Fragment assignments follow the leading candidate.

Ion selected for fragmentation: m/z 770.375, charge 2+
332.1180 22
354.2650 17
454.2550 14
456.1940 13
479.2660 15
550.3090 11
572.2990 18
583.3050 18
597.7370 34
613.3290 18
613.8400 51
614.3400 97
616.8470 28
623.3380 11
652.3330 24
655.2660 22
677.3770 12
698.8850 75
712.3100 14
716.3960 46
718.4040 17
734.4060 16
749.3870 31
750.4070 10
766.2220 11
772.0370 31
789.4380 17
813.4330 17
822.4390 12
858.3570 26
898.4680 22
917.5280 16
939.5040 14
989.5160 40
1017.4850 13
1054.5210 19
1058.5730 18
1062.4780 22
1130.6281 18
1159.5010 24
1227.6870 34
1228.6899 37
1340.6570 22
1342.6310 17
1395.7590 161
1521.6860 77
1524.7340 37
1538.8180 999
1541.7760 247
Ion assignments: 939.5040 y9 | 1054.5210 y10 | 1340.6570 y13 | 858.3570 b9 | 655.2660 b7-NH3
Proposed sequence: AQATNDAGEEVAVHK
Estimated probability: 90%
Other possibilities: nothing close
Matched intensity: 4% | Bonds covered: 4 of 14 | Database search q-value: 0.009 | Precursor neutral mass: 1538.735 Da

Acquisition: The sample originates from Phytophthora nicotianae. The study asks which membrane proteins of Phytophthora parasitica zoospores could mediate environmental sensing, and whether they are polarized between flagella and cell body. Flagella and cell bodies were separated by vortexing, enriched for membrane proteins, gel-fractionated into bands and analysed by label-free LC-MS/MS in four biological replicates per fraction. Sample conditions: material: zoospore flagella membrane fraction; time: zoospore stage; medium: V8 liquid medium, then 2% water agar for 7 days, zoospores released in water; extract: membrane-enriched (Mem-PER), SDS-PAGE gel band in-gel tryptic digest. The sample was digested using trypsin. Mass spectrometer: timsTOF Pro.